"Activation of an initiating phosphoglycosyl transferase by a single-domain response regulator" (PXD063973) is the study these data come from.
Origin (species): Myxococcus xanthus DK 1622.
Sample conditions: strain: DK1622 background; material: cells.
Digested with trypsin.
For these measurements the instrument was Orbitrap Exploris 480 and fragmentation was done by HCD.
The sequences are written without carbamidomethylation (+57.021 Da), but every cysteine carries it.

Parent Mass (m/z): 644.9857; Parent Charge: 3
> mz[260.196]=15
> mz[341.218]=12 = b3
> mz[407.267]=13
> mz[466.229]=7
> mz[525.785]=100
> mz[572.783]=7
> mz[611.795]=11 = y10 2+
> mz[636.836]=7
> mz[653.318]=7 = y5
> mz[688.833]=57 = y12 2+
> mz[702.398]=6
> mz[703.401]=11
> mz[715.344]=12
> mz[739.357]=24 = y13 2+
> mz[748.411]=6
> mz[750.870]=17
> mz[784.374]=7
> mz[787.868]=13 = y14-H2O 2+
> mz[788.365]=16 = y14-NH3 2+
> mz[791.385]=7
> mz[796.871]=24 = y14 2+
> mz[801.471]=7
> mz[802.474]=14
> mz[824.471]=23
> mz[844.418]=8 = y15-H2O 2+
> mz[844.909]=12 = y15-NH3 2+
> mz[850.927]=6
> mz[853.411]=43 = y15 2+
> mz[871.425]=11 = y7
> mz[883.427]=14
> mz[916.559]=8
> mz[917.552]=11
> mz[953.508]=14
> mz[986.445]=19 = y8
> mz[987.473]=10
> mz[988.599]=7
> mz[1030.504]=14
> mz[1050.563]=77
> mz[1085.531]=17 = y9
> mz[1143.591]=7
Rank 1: NLIDTPGHVDFAYEVSR
Reliability: 0.99
Molecular formula: C86H129N23O28
Calculated monoisotopic mass: 1931.9377 Da
Bonds covered: 9 of 16
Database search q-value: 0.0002
Measured neutral mass: 1931.935 Da
Specificity: one end was not made by the enzyme
Stretches of unproven order: N1-L2, P6-G7, F11-A12, Y13-R17